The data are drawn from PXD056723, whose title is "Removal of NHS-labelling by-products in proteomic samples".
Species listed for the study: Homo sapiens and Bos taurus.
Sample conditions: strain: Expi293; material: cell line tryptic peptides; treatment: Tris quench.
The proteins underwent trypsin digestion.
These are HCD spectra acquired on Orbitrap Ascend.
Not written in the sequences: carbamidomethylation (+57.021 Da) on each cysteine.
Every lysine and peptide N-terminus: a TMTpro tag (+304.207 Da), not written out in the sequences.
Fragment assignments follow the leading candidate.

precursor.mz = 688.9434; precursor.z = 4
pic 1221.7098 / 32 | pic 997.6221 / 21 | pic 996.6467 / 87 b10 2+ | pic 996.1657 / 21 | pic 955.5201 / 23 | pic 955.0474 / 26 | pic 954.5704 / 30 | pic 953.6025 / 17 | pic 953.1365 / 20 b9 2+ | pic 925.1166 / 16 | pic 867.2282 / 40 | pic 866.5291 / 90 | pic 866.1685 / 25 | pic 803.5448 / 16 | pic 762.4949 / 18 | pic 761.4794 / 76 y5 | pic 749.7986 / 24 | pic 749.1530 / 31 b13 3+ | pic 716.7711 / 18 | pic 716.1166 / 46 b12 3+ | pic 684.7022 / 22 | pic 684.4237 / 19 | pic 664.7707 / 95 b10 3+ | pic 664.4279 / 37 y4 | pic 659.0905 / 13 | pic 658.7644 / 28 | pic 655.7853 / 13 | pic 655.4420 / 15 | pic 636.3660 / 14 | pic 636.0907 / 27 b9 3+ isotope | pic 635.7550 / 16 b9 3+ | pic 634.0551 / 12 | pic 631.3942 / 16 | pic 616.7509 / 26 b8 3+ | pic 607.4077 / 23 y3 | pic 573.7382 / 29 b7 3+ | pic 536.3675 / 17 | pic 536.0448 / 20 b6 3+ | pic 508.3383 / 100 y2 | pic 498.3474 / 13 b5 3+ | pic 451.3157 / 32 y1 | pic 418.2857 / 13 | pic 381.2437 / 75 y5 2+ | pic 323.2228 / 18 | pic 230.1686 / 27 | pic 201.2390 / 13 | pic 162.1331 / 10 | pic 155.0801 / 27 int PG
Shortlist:
1. LKKPILLEGSPGVGK (confidence 0.99)
Modifications: only the fixed ones; Formula: C103[13C]28H226N22[15N]8O31; Calculated monoisotopic mass: 2751.7732 Da; Precursor error: -10.4 ppm; Explained intensity: 54%; Backbone bonds with an ion: 10 of 14; From protein: Midasin (MDN1, Q9NU22); Species: Homo sapiens; Neutral mass: 2751.744 Da; Order not shown by the fragments: L1-I5